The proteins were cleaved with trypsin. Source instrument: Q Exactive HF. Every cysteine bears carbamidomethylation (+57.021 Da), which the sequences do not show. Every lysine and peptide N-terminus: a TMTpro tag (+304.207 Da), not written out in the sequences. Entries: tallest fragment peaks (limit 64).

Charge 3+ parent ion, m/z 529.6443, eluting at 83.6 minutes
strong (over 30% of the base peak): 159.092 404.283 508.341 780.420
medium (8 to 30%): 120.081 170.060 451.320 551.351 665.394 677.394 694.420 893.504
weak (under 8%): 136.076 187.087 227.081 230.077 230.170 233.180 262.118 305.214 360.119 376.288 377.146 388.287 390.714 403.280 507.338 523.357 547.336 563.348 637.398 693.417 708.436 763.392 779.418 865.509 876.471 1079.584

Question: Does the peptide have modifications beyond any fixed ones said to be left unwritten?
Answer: None.

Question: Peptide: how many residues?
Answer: 8 amino acid residues.

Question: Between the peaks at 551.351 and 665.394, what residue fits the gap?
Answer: Gap of 114.043 observed, consistent with residue mass 114.043 for asparagine (N).

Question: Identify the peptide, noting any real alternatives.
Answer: VFNDLWGK (confident, 99%)

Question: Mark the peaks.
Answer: 120.081 imm F; 159.092 imm W; 230.077 internal ND; 262.118 internal FN; 305.214 tag ion; 376.288 a1; 377.146 internal FND; 404.283 b1; 451.320 y1; 508.341 y2; 523.357 a2; 551.351 b2; 637.398 a3; 665.394 b3; 677.394 y3-NH3; 694.420 y3; 763.392 b4-NH3; 780.420 b4; 865.509 a5; 876.471 b5-NH3; 893.504 b5; 1079.584 b6

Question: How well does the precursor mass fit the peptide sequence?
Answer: The calculated m/z comes out at 529.6444, for an error of -0.2 ppm.

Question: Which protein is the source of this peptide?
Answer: Nitric oxide synthase 1 (Nos1, P29476), residues 256 to 263.